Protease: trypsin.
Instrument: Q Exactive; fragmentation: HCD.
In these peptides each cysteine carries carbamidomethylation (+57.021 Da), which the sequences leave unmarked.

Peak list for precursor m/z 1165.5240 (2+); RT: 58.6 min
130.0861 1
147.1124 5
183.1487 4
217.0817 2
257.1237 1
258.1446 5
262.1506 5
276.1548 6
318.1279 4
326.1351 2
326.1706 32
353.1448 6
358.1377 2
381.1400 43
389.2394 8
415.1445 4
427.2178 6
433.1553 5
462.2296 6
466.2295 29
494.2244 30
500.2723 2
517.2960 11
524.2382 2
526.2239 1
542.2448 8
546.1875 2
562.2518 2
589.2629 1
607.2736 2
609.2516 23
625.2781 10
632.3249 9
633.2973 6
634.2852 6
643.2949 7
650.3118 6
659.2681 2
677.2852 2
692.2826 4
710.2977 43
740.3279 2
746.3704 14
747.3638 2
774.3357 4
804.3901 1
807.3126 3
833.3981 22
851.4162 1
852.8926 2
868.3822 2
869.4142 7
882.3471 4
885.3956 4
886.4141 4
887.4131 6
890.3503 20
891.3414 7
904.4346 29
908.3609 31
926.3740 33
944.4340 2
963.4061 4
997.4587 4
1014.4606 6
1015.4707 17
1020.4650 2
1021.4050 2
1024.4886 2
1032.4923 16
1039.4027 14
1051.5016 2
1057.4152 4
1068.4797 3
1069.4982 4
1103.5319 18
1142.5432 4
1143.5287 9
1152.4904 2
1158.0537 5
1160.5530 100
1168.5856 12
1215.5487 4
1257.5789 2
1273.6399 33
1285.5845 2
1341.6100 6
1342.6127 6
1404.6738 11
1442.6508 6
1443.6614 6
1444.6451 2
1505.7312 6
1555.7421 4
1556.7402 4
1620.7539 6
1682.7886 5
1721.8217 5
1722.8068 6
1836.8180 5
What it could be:
1. [-17.0265]-QGDPLDTDTMIGAQASNDQLEK - 0.99
Mods: cyclisation to pyroglutamate on the N-terminus; Elemental formula: C95H152N26O40S; Theoretical neutral mass: 2329.0380 Da; Explained intensity: 75%; Cleavages seen: 18 of 21; Precursor neutral mass: 2329.033 Da
Peak assignments: 130.0861 y1-NH3; 147.1124 y1; 217.0817 internal DT; 257.1237 internal GAQ; 258.1446 y2-H2O; 276.1548 y2; 318.1279 internal TDT; 326.1706 internal DPL; 353.1448 a4; 358.1377 internal NDQ; 381.1400 b4; 389.2394 y3; 427.2178 internal PLDT; 433.1553 internal DTDT; 466.2295 a5; 494.2244 b5; 500.2723 y4-NH3; 517.2960 y4; 542.2448 internal PLDTD; 609.2516 b6; 632.3249 y5; 643.2949 internal PLDTDT; 692.2826 b7-H2O; 710.2977 b7; 746.3704 y6; 807.3126 b8-H2O; 833.3981 y7; 852.8926 y16-NH3²⁺; 887.4131 y8-NH3; 904.4346 y8; 908.3609 b9-H2O; 926.3740 b9; 1015.4707 y9-NH3; 1032.4923 y9; 1039.4027 b10-H2O; 1057.4152 b10; 1103.5319 y10; 1142.5432 y11-H2O; 1143.5287 y11-NH3; 1152.4904 b11-H2O; 1160.5530 y11; 1273.6399 y12; 1404.6738 y13; 1505.7312 y14; 1620.7539 y15; 1836.8180 y17